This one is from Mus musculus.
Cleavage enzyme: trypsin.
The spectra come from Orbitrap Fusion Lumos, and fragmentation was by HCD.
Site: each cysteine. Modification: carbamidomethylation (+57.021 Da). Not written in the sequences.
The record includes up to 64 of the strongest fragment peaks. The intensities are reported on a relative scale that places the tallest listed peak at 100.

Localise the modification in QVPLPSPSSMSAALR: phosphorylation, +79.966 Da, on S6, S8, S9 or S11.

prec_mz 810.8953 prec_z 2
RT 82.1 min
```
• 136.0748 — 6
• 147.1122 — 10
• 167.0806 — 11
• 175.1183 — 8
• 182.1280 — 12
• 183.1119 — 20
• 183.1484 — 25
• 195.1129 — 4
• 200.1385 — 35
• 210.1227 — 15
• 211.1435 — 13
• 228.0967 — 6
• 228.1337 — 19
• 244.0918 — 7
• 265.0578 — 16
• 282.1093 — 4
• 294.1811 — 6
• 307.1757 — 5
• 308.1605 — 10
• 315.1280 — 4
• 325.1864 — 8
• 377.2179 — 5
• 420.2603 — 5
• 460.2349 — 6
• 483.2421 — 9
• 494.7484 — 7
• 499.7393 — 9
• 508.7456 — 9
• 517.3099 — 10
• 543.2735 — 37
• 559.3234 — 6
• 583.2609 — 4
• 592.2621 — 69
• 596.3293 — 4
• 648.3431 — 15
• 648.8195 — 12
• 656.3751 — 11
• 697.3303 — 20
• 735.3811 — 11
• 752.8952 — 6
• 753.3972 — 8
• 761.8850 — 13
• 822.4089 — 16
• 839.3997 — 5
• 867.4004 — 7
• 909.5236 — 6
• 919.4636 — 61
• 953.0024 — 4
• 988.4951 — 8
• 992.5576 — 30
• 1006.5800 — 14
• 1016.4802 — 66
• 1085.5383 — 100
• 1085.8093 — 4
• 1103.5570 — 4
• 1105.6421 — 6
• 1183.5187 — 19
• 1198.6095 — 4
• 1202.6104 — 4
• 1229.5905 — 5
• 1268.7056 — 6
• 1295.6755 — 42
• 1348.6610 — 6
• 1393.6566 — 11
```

Modification at S6 explains y9^2+ at 460.2349, y8 at 822.4089 and y9 at 919.4636; modification at S8 does not. The assignment to S6 agrees with y7 at 735.3811, y8 at 822.4089 and y9 at 919.4636, while the assignment to S9 does not. S6 accounts for y7 at 735.3811, y8 at 822.4089 and y9 at 919.4636, which S11 cannot do. S6 carries the modification: QVPLPS[Phospho]PSSMSAALR.

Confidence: very high, 99%
Ion assignments:
m/z 175.1183: y1
m/z 517.3099: y5
m/z 648.3431: y6
m/z 735.3811: y7
m/z 822.4089: y8
m/z 919.4636: y9
m/z 460.2349: y9^2+
m/z 1183.5187: y11
m/z 592.2621: y11^2+
m/z 1393.6566: y13
m/z 697.3303: y13^2+
m/z 228.1337: b2
m/z 325.1864: b3
m/z 988.4951: y10-H3PO4
m/z 494.7484: y10-H3PO4^2+
m/z 1085.5383: y11-H3PO4
m/z 543.2735: y11-H3PO4^2+
m/z 583.2609: y11-H2O^2+
m/z 1198.6095: y12-H3PO4
m/z 1295.6755: y13-H3PO4
m/z 210.1227: b2-H2O
m/z 307.1757: b3-H2O
m/z 308.1605: b3-NH3
m/z 420.2603: b4-H2O
m/z 200.1385: a2
m/z 183.1484: internal-PL-CO
m/z 211.1435: internal-PL
m/z 265.0578: internal-PS[Phospho]